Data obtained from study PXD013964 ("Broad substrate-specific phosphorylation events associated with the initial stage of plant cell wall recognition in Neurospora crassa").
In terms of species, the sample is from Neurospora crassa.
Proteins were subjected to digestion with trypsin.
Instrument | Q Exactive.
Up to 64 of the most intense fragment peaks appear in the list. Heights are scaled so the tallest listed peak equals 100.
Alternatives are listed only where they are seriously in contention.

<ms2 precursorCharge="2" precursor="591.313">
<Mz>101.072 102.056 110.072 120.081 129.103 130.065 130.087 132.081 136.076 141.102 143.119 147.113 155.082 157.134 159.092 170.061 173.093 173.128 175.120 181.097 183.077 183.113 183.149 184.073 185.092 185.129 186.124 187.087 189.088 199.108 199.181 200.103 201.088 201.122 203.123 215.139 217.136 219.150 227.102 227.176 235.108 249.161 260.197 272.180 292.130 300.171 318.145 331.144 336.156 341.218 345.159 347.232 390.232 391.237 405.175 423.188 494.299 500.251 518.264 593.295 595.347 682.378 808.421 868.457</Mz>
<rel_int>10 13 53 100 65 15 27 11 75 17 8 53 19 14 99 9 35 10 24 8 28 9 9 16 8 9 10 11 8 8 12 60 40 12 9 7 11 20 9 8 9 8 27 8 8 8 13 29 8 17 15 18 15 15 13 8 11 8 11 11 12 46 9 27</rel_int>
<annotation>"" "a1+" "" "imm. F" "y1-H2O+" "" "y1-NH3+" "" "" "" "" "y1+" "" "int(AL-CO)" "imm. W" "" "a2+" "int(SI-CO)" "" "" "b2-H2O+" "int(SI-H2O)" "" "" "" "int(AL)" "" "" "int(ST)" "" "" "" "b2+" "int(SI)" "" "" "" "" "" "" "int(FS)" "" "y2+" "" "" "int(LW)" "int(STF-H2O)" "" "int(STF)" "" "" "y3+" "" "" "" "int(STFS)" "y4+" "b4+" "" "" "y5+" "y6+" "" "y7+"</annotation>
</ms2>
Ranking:
  EALWSTFSIK, 0.99
PTMs: none; Molecular formula: C56H84N12O16; Theoretical neutral mass: 1180.6128 Da; Matched intensity: 54%; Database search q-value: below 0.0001; Protein: D-lactate dehydrogenase (cytochrome) (NCU00904, Q7SCV2); Protein positions: 449-458; Protein's organism: Neurospora crassa; Residues whose order the peaks leave open: E1-A2